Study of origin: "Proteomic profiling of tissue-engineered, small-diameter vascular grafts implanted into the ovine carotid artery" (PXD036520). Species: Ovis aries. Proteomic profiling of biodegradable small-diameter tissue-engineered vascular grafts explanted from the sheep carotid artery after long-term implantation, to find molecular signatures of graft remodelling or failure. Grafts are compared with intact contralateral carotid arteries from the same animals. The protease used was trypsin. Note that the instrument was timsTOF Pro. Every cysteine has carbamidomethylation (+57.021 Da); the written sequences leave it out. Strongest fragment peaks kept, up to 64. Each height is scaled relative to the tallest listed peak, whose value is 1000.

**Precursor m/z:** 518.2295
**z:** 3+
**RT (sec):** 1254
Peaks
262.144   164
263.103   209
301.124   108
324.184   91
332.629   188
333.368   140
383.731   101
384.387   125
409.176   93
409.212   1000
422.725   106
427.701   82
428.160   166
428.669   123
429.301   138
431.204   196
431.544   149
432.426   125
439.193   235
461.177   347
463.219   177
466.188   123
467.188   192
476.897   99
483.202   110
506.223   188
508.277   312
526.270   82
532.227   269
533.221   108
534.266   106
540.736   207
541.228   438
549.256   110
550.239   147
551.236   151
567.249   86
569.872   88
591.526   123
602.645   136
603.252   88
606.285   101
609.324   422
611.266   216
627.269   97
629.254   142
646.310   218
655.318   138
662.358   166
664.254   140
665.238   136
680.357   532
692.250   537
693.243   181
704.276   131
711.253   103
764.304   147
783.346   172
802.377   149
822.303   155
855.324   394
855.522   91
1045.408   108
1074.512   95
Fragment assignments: 262.144 (y2 +DK) | 409.212 (y3 +F) | 508.277 (y4 +V) | 609.324 (y5 +T) | 680.357 (y6 +A) | 1074.512 (y9 +ACY) | 606.285 (y10^2+ +H) | 550.239 (b5) | 1045.408 (b9) | 662.358 (y6-H2O) | 461.177 (b4-H2O) | 532.227 (b5-H2O) | 692.250 (b6-H2O) | 855.324 (b7-H2O) | 428.160 (b7-H2O^2+) | 463.219 (internal-TVFD) | 466.188 (internal-PHAC) | 629.254 (internal-PHACY)
Call: EDPHACYATVFDK
Probability correct: 99%
Elemental formula: C68H97N17O23S
Theoretical neutral mass: 1551.6664 Da
Intensity explained: 44%
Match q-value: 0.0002
Measured neutral mass: 1551.667 Da
Order taken from the database: E1-P3, C6-Y7, D12-K13